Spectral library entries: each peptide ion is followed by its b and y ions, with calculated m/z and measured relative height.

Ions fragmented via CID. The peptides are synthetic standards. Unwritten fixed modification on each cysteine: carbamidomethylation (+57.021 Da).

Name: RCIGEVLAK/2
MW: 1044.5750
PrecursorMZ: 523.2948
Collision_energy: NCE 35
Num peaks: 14
218.150 28 y2
308.687 2 y6 2+
331.234 14 y3
358.181 5 b6 2+
414.723 11 b7 2+
430.302 36 y4
450.242 3 b8 2+
487.245 3 b4
616.366 64 y6
715.356 80 b6
729.451 3 y7
828.440 100 b7
889.481 7 y8
899.477 93 b8

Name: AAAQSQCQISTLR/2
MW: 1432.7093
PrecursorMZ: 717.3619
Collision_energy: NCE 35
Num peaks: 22
214.119 1 b3
288.203 8 y2
342.177 7 b4
389.251 23 y3
429.209 5 b5
476.283 100 y4
546.777 4 y9 2+
557.268 10 b6
589.367 28 y5
610.806 25 y10 2+
646.325 52 y11 2+
681.843 5 y12 2+
845.357 12 b8
877.456 59 y7
958.441 58 b9
1005.515 34 y8
1045.473 15 b10
1092.547 72 y9
1146.521 5 b11
1220.605 5 y10
1259.605 14 b12
1291.642 1 y11

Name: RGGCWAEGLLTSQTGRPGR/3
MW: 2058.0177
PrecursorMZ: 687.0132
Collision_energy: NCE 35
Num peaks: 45
214.130 3 b2
216.095 3 b4 2+
243.151 3 y4 2+
271.662 5 y5 2+
309.134 1 b5 2+
322.185 8 y6 2+
329.193 32 y3
344.653 7 b6 2+
386.215 7 y7 2+
409.174 4 b7 2+
429.731 11 y8 2+
431.182 7 b4
437.685 9 b8 2+
480.254 19 y9 2+
485.294 5 y4
494.227 9 b9 2+
536.797 13 y10 2+
542.316 13 y5
550.769 11 b10 2+
593.339 11 y11 2+
601.293 36 b11 2+
617.261 17 b5
621.849 81 y12 2+
643.363 31 y6
644.809 32 b12 2+
708.838 3 b13 2+
721.889 7 y14 2+
759.362 5 b14 2+
771.422 7 y7
787.873 9 b15 2+
814.929 15 y15 2+
817.341 44 b7
858.454 35 y8
865.923 91 b16 2+
874.362 41 b8
914.450 9 b17 2+
923.455 35 y17 2+
942.960 49 b18 2+
951.966 100 y18 2+
959.502 20 y9
987.447 57 b9
1072.586 8 y10
1100.531 24 b10
1201.578 8 b11
1288.610 3 b12

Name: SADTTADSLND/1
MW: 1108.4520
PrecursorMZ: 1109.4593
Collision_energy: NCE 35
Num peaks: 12
375.151 2 b4
476.199 4 b5
547.236 11 b6
563.231 6 y5
634.268 11 y6
662.263 29 b7
735.316 11 y7
749.295 30 b8
836.363 9 y8
862.379 100 b9
951.390 10 y9
976.422 70 b10

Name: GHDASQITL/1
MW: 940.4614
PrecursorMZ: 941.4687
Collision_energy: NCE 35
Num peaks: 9
310.115 2 b3
381.152 5 b4
468.184 4 b5
561.324 4 y5
596.242 21 b6
632.361 2 y6
709.326 100 b7
747.388 2 y7
810.374 49 b8

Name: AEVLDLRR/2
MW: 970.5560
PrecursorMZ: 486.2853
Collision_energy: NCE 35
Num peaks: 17
175.119 23 y1
201.087 26 b2
280.169 5 y4 2+
300.155 17 b3
331.220 2 y2
336.711 7 y5 2+
386.245 100 y6 2+
399.229 2 b7 2+
413.239 4 b4
444.304 47 y3
450.767 7 y7 2+
528.266 9 b5
559.331 9 y4
641.350 2 b6
672.415 5 y5
771.484 3 y6
797.452 21 b7

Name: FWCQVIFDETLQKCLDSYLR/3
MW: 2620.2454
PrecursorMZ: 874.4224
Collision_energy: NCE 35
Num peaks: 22
334.155 6 b2
494.186 4 b3
538.298 6 y4
622.244 2 b4
648.342 1 y10 2+
653.325 2 y5
698.866 3 y11 2+
721.313 5 b5
763.388 15 y12 2+
766.409 2 y6
820.901 4 y13 2+
834.397 3 b6
894.435 10 y14 2+
926.440 3 y7
950.977 44 y15 2+
981.465 1 b7
1000.512 21 y16 2+
1042.484 3 b16 2+
1054.535 1 y8
1064.541 27 y17 2+
1144.556 100 y18 2+
1237.596 2 y19 2+

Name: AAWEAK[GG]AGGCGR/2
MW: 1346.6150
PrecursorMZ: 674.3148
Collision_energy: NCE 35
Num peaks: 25
232.140 5 y2
329.161 10 b3
392.171 9 y3
445.717 5 y8 2+
449.193 23 y4
450.222 2 b8 2+
458.203 18 b4
478.733 1 b9 2+
506.214 86 y5
510.238 8 y9 2+
529.241 17 b5
577.251 98 y6
587.259 2 b11 2+
603.278 100 y10 2+
638.796 10 y11 2+
771.378 42 b6
819.389 47 y7
842.416 41 b7
890.426 54 y8
899.437 12 b8
956.458 6 b9
1019.469 23 y9
1116.489 6 b10
1173.511 4 b11
1205.548 1 y10

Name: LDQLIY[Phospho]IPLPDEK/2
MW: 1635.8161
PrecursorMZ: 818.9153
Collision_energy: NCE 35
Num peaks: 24
276.155 6 y2
357.177 16 b3
391.182 3 y3
470.261 28 b4
488.235 41 y4
527.746 1 y8 2+
583.345 40 b5
584.289 14 y9 2+
601.319 5 y5
640.831 6 y10 2+
698.372 49 y6
704.860 22 y11 2+
762.373 22 y12 2+
811.456 23 y7
826.375 3 b6
939.459 33 b7
1036.511 3 b8
1054.486 100 y8
1149.596 36 b9
1167.570 48 y9
1246.648 5 b10
1280.654 16 y10
1361.675 7 b11
1490.718 7 b12

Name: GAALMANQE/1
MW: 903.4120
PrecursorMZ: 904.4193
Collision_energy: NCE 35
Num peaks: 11
276.119 4 y2
313.187 2 b4
390.162 16 y3
444.228 22 b5
461.199 20 y4
515.265 36 b6
592.240 36 y5
629.308 27 b7
705.324 36 y6
757.366 100 b8
776.361 29 y7

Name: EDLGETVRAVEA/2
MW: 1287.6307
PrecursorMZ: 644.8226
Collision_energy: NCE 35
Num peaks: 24
219.098 10 y2
245.077 2 b2
318.166 3 y3
358.161 4 b3
389.203 3 y4
415.182 2 b4
437.735 1 y8 2+
450.725 1 b8 2+
466.246 2 y9 2+
486.243 13 b9 2+
522.788 7 y10 2+
535.777 19 b10 2+
544.225 13 b5
545.304 22 y5
580.301 2 y11 2+
600.299 100 b11 2+
744.341 8 b7
745.420 22 y7
874.463 6 y8
900.442 10 b8
931.484 16 y9
971.479 15 b9
1044.568 3 y10
1070.548 80 b10

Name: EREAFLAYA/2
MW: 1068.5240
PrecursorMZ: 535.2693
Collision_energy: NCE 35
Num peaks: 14
253.118 18 y2
324.155 5 y3
409.214 7 b7 2+
415.194 1 b3
437.239 5 y4
470.748 5 y8 2+
486.231 9 b4
490.745 100 b8 2+
584.308 1 y5
633.299 6 b5
655.345 1 y6
746.383 11 b6
817.420 41 b7
980.484 1 b8

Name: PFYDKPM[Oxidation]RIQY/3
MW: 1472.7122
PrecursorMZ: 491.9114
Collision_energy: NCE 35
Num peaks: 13
182.081 8 y1
245.128 11 b2
310.140 2 y2
408.192 2 b3
412.210 6 y6 2+
476.258 10 y7 2+
523.219 2 b4
533.771 10 y8 2+
615.303 100 y9 2+
646.826 17 b10 2+
651.314 1 b5
688.837 54 y10 2+
823.413 7 y6

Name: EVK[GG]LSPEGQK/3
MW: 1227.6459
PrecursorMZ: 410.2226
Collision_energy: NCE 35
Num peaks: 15
229.118 1 b2
279.648 100 y5 2+
323.164 23 y6 2+
332.193 7 y3
336.190 2 b5 2+
379.706 3 y7 2+
384.716 2 b6 2+
461.235 4 y4
471.256 6 b3
500.775 7 y8 2+
541.777 3 b9 2+
550.309 1 y9 2+
558.288 85 y5
645.320 7 y6
671.372 1 b5